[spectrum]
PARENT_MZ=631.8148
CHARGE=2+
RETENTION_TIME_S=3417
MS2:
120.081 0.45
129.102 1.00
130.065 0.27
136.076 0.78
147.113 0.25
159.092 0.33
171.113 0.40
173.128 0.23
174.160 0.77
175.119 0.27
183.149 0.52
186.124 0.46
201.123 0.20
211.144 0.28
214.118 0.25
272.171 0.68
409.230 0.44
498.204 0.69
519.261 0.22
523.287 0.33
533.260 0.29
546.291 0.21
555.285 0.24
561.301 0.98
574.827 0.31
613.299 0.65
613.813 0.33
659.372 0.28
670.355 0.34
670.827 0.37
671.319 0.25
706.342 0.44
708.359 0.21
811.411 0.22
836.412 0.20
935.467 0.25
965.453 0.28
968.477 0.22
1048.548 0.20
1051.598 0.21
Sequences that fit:
* SPLEQFEDVAK | good, 90%
Modifications: none | Molecular formula: C56H87N13O20 | Precursor mass error: -3.2 ppm | Intensity explained: 19% | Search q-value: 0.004 | Species: Candida albicans
Peak identities:
mz,ion
129.102,y1-H2O
120.081,imm. F
965.453,y8
147.113,y1
555.285,b5
708.359,y6
836.412,y7
201.123,y2-NH3

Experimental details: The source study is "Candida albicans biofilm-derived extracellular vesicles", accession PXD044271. The material is from Candida albicans. Biofilm EVs (20 µg protein) lysed in SDS with sonication, TCA precipitated, SP3 bead cleanup, DTT/IAA, Trypsin/Lys-C digestion; nanoLC (PepMap C18) coupled to Q Exactive, data-dependent MS/MS, Mascot search against Swiss-Prot Fungi. Sample conditions: strain: SC5314; material: biofilm-derived extracellular vesicles; medium: RPMI 1640 with HEPES; time: 48 h biofilm growth. Peptides were produced with trypsin as the protease. MS/MS acquired on Q Exactive HF.